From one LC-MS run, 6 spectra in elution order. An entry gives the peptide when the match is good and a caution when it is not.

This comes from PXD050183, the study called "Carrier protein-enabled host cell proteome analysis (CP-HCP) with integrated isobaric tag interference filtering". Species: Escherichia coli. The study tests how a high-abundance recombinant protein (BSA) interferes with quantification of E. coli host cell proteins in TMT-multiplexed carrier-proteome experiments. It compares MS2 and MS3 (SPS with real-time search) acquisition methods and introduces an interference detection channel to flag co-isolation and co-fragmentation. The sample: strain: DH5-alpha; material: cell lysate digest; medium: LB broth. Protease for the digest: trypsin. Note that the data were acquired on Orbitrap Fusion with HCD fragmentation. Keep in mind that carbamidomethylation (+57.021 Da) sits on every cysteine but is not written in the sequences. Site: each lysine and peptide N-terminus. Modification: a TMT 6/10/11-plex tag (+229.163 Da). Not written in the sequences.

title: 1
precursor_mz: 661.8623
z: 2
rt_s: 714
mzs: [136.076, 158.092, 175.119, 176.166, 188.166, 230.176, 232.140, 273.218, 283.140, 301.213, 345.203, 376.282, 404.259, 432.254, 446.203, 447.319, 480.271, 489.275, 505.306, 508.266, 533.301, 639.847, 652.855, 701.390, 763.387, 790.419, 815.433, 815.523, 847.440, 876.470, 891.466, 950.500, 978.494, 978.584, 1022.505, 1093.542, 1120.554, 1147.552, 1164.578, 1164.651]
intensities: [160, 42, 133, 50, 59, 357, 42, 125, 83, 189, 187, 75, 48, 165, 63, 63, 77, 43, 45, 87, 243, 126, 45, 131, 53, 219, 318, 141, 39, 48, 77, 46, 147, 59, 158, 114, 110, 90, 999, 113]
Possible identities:
#1 AMTPANYIGR (confident)
PTMs: only the fixed ones | Elemental formula: C55[13C]4H96N15[15N]O16S | Intensity explained: 40%
Peak identities: y1 +R (175.12), y2 +G (232.14), y7 (790.42), y8 +T (891.47), y9 +M (1022.51), b2 +AM (432.25), b3 +T (533.30), b5 +PA (701.39), b6 +N (815.43), b7 +Y (978.49), y1-NH3 (158.09), a2 (404.26), a3 (505.31), a7 (950.50), prec-H2O²⁺ (652.86), internal-PAN (283.14), internal-PANY (446.20), immonium Y (136.08)

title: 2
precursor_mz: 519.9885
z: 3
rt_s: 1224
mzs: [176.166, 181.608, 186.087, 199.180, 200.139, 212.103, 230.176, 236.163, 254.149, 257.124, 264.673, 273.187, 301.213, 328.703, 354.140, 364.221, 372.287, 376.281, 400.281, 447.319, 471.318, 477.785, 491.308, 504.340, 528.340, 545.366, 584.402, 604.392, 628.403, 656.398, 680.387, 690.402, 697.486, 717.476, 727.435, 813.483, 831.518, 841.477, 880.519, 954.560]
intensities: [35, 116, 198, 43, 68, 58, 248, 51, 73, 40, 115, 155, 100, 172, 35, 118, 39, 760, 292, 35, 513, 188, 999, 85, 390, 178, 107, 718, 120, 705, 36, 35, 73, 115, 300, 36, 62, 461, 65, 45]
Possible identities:
#1 AVAGQANLLDK (confident)
PTMs: only the fixed ones | Elemental formula: C63[13C]8H122N16[15N]2O20 | Intensity explained: 74%
Peak identities: y1 +K (376.28), y2 +D (491.31), y3 +L (604.39), y4 +L (717.48), y5 +N (831.52), b1 +A (301.21), b2 +V (400.28), b3 +A (471.32), b4 +G (528.34), b5 +Q (656.40), b6 +A (727.44), b7 +N (841.48), b8 +L (954.56), a2 (372.29), a5 (628.40), a7 (813.48), internal-GQ (186.09), internal-AGQ (257.12)

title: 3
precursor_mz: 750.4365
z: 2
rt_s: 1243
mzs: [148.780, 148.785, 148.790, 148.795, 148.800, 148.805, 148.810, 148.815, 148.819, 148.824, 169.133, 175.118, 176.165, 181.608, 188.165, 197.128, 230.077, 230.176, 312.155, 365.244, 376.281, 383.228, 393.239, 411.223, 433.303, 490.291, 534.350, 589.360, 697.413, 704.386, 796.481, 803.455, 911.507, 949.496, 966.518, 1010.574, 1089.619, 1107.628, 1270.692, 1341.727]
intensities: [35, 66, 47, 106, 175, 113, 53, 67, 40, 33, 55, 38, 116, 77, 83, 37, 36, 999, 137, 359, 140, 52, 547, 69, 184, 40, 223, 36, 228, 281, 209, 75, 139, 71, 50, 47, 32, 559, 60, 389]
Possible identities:
#1 YPVDVYTGK (confident)
PTMs: only the fixed ones | Elemental formula: C65[13C]8H112N12[15N]2O19 | Intensity explained: 55%
Peak identities: y1 +K (376.28), y2 +G (433.30), y3 +T (534.35), y4 +Y (697.41), y5 +V (796.48), y6 +D (911.51), y7 +V (1010.57), y8 +P (1107.63), b1 +Y (393.24), b2 +P (490.29), b3 +V (589.36), b4 +D (704.39), b5 +V (803.46), b6 +Y (966.52), y8-H2O (1089.62), a1 (365.24), internal-PV-CO (169.13), internal-PV (197.13), internal-PVD (312.16)

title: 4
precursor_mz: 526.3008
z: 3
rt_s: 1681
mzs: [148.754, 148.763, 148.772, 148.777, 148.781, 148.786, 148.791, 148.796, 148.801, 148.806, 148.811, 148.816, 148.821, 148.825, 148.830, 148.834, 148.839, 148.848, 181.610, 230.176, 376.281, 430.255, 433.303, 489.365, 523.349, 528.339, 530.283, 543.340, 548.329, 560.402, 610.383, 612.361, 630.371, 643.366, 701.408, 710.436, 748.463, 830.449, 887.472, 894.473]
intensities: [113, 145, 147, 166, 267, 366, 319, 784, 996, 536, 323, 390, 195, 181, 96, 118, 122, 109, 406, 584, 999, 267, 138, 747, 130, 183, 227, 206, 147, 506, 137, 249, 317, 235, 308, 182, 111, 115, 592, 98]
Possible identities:
#1 QGDLICLDGK (fairly confident)
PTMs: only the fixed ones | Elemental formula: C62[13C]8H119N15[15N]2O21S | Intensity explained: 14%
Peak identities: y1 +K (376.28), y2 +G (433.30), y3 +D (548.33), b3 +QGD (530.28), b4 +L (643.37)

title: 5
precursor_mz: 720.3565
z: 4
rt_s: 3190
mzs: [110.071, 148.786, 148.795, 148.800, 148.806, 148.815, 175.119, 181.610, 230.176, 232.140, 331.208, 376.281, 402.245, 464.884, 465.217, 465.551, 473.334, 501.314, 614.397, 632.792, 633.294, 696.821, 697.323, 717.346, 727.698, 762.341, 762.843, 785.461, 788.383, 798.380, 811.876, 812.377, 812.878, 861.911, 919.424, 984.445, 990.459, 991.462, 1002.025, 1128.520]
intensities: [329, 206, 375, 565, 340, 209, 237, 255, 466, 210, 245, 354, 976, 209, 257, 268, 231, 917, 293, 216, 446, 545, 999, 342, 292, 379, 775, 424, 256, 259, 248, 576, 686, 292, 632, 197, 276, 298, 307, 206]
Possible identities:
#1 DAWDAMAHHQMVVDEQGNLVAVGR (confident)
PTMs: only the fixed ones | Elemental formula: C120[13C]4H193N36[15N]O38S2 | Intensity explained: 48%
Peak identities: y1 +R (175.12), y2 +G (232.14), y3 +V (331.21), y4 +A (402.25), y5 +V (501.31), y6 +L (614.40), y8 +GN (785.46), b4 (717.35), b5 +A (788.38), b6 +M (919.42), b7 +A (990.46), b9²⁺ +HH (632.79), b10²⁺ +Q (696.82), b10³⁺ (464.88), b11²⁺ +M (762.34), b12²⁺ +V (811.88), immonium H (110.07), b10³⁺ isotope (465.22), b10³⁺ 2nd isotope (465.55), b7 isotope (991.46)

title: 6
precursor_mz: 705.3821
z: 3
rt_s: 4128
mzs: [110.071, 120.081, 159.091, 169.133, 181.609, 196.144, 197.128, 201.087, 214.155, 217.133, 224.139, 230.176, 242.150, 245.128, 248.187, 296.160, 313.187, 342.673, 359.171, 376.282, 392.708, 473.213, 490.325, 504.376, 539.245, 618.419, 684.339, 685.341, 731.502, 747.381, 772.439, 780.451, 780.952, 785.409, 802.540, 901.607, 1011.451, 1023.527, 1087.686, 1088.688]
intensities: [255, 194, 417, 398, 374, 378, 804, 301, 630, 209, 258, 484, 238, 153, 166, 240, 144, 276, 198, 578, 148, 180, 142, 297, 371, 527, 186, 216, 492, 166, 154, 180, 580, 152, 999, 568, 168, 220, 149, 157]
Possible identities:
#1 EMHGVPVIYLSQLNER (tentative)
#2 ISASGSAGYQLEIFERR with an M+1 precursor (doubtful)
More than one sequence is compatible with the scan.
Peak identities for the leading candidate: b4 (684.34), b4²⁺ (342.67), immonium H (110.07)